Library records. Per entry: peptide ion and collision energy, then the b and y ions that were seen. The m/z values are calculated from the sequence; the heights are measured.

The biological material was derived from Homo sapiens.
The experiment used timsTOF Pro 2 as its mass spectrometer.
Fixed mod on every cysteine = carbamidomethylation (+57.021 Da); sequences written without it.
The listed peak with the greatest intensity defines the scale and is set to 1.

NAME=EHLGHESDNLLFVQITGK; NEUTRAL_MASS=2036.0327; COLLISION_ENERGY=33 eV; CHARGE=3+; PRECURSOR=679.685
# Peak m/z|Rel. Int.|ion
645.3930|1.00|y6
510.2125|0.97|b9 2+
453.2764|0.81|y8 2+
453.1910|0.75|b8 2+
792.4614|0.69|y7
566.7545|0.63|b10 2+
623.2966|0.60|b11 2+
696.8307|0.54|b12 2+
546.3246|0.53|y5
396.7343|0.52|y7 2+
905.5455|0.47|y8
305.1819|0.40|y3
574.2732|0.35|b5
810.3943|0.33|b14 2+
746.3650|0.30|b13 2+
905.3748|0.27|b8
1245.5858|0.27|b11
1247.6995|0.26|y11
437.2143|0.25|b4
1132.5018|0.19|b10
380.1928|0.17|b3
1392.6543|0.17|b12
352.1616|0.14|b6 2+
1018.6295|0.14|y9
1019.4177|0.07|b9

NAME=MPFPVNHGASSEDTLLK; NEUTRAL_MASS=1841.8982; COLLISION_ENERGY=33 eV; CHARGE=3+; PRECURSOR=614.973
# Peak m/z|Rel. Int.|ion
807.9097|1.00|y15 2+
685.8492|0.87|y13 2+
734.3755|0.80|y14 2+
685.2957|0.73|b13 2+
473.2217|0.62|b4
636.3149|0.55|y12 2+
376.1689|0.48|b3
476.2289|0.47|b9 2+
686.3331|0.47|b6
474.3286|0.45|y4
805.4302|0.41|y7
963.4993|0.41|y9
440.7104|0.41|b8 2+
856.4361|0.40|y16 2+
892.4622|0.40|y8
1020.5208|0.39|y10
373.2809|0.33|y3
823.3920|0.31|b7
589.3555|0.27|y5
1125.5146|0.26|b11
718.3981|0.24|y6
1271.6227|0.21|y12
1370.6910|0.20|y13
1157.5797|0.17|y11
229.1005|0.16|b2
880.4134|0.15|b8
579.2935|0.07|y11 2+

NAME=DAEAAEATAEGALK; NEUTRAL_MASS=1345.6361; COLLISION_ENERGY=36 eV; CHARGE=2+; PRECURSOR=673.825
# Peak m/z|Rel. Int.|ion
588.3351|1.00|y6
889.4625|0.74|y9
960.4996|0.67|y10
760.4199|0.43|y8
1031.5367|0.33|y11
689.3828|0.17|y7

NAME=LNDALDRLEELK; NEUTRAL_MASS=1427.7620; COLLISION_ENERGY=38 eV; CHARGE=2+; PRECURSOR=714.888
# Peak m/z|Rel. Int.|ion
260.1969|1.00|y2
343.1612|0.96|b3
389.2395|0.58|y3
642.3093|0.56|b6
518.2820|0.54|y4
527.2824|0.43|b5
414.1983|0.35|b4
1015.5782|0.35|y8
1086.6154|0.33|y9
787.4672|0.28|y6
1040.5371|0.27|b9
1169.5797|0.10|b10

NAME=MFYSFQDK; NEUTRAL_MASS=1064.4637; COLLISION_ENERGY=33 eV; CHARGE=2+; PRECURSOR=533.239
# Peak m/z|Rel. Int.|ion
390.1983|1.00|y3
537.2667|0.70|y4
787.3621|0.62|y6
934.4305|0.55|y7
262.1397|0.45|y2
624.2988|0.31|y5